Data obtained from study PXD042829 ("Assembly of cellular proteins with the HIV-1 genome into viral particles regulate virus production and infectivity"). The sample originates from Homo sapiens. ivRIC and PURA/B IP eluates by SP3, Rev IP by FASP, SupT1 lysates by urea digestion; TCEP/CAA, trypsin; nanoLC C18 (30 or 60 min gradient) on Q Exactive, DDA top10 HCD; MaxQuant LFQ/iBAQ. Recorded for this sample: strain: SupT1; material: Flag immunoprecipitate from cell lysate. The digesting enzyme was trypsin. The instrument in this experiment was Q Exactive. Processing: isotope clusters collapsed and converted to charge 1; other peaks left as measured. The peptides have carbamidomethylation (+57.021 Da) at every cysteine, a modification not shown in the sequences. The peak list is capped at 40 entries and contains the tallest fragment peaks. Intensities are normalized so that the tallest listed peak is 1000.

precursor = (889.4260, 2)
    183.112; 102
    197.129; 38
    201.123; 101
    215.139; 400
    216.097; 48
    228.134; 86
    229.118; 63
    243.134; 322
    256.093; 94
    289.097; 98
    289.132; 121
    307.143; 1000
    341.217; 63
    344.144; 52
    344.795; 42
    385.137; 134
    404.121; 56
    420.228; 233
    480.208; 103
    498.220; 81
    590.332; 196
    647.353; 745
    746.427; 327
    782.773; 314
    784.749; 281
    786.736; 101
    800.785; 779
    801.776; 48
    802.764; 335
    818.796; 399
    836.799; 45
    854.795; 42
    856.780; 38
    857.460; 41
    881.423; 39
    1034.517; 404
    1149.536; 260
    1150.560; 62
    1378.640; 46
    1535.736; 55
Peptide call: LEGTDLDCQVGGLICK, very high, 99%
Share of listed intensity explained: 60%
Bonds covered: 8 of 15
Source protein: Pre-mRNA-splicing factor ATP-dependent RNA helicase PRP16 (DHX38, Q92620)
Position in protein: 13-28
Observed mass: 1776.837 Da
Order not fixed by the main ion series: L1-E2, G3-L6, C8-Q9, G12-L13, C15-K16
Annotation:
201.123 → int DL-CO
215.139 → a2
228.134 → int QV
229.118 → int DL
243.134 → b2
289.097 → int CQ
289.132 → y2-H2O
307.143 → y2
341.217 → int GGLI
344.144 → int DLD
420.228 → y3
498.220 → b5-H2O
590.332 → y5
647.353 → y6
746.427 → y7
857.460 → y8-NH3
1034.517 → y9
1149.536 → y10
1535.736 → y14